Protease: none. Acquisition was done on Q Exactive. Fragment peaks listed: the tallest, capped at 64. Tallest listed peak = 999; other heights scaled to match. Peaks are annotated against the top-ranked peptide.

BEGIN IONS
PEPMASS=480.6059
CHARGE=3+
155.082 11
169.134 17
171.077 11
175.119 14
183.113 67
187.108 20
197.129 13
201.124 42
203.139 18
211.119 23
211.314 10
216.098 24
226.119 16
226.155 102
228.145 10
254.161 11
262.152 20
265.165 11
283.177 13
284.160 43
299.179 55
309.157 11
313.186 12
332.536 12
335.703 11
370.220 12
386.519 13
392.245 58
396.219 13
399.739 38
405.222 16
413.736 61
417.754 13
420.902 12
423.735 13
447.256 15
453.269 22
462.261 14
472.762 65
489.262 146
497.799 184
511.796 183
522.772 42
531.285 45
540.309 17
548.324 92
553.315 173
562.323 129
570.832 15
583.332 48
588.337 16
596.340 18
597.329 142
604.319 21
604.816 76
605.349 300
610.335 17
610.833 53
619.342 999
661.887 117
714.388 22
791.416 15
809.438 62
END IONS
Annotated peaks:
203.139 y2 +IA
228.145 b2 +AR
583.332 b5 +QQV
370.220 b6 2+ +R
413.736 b7 2+ +S
462.261 b8 2+ +P
511.796 b9 2+ +V
562.323 b10 2+ +T
619.342 b11 2+ +N
596.340 y6-H2O
597.329 y6-NH3
211.119 b2-NH3
809.438 b7-NH3
405.222 b7-NH3 2+
553.315 b10-H2O 2+
610.335 b11-H2O 2+
610.833 b11-NH3 2+
169.134 internal PV-CO
183.113 internal VT-H2O
197.129 internal PV
201.124 internal VT
216.098 internal TN
284.160 internal SPV
Best candidate: ARQQVRSPVTNIA (99%)
Molecular formula: C60H106N22O19
Theoretical neutral mass: 1438.8005 Da
Matched intensity: 56%
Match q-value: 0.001
Organism: Mus musculus
Measured neutral mass: 1438.796 Da
Stretches of unproven order: A1-R2, Q3-V5, I12-A13